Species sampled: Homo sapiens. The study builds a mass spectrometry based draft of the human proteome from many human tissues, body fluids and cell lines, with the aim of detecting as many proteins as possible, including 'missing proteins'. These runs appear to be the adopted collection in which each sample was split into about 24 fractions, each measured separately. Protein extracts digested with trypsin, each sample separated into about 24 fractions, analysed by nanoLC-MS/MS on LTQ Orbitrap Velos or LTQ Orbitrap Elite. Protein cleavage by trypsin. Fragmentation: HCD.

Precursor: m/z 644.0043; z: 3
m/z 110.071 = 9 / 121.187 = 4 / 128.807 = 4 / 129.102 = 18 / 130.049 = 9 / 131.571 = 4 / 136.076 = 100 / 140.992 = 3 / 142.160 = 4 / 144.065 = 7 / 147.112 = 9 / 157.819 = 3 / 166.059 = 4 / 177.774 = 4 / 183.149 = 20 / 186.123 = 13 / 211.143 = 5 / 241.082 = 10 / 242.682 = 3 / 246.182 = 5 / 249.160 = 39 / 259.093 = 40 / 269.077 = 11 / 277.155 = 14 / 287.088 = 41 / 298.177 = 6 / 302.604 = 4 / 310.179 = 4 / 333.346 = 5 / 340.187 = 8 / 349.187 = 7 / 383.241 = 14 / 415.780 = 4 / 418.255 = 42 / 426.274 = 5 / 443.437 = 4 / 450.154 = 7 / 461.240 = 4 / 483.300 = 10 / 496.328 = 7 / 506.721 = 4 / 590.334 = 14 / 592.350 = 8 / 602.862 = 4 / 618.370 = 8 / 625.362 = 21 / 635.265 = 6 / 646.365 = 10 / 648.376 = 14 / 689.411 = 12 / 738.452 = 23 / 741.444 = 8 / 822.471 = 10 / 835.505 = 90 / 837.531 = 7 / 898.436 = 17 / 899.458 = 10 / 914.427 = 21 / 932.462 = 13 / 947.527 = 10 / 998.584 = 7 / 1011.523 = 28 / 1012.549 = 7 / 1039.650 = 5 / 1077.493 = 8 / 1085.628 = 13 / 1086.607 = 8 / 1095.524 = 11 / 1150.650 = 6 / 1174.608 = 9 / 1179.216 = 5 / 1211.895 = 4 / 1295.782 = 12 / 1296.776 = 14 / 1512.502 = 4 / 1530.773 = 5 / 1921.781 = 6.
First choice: (ac)-DEYGKPLSYPLEIHVK (99%)
Mods: acetylation on the N-terminus; Mass error: +1.4 ppm; Matched intensity: 61%; Bonds covered: 11 of 15; Source protein: Cadherin-17 (CDH17, Q12864); Residues: 314-329; Taxon: Homo sapiens; Observed mass: 1928.991 Da; Order taken from the database: D1-E2, G4-K5, P6-S8
Peak identities:
| m/z | ion |
|---|---|
| 136.076 | imm. Y |
| 835.505 | y7 |
| 418.255 | y7++ |
| 287.088 | b2 |
| 259.093 | a2 |
| 738.452 | y6 |
| 914.427 | b8-H2O |
| 625.362 | y5 |
| 183.149 | internal-PL-CO |
| 129.102 | y1-H2O |
| 383.241 | y3 |
| 590.334 | internal-PLEIH |
| 648.376 | y11++ |
| 186.123 | internal-GK |
| 269.077 | b2-H2O |
| 822.471 | y14++ |
| 147.112 | y1 |
| 110.071 | imm. H |
| 130.049 | a1 |
| 1077.493 | b9-H2O |
| 340.187 | internal-PLE |
| 998.584 | y8 |
| 450.154 | b3 |
| 496.328 | y4 |
| 349.187 | internal-YGK |
| 298.177 | internal-PLS |
| 635.265 | b5 |
| 246.182 | y2 |
| 211.143 | internal-PL |
| 426.274 | internal-KPLS |
| 461.240 | internal-PLSY |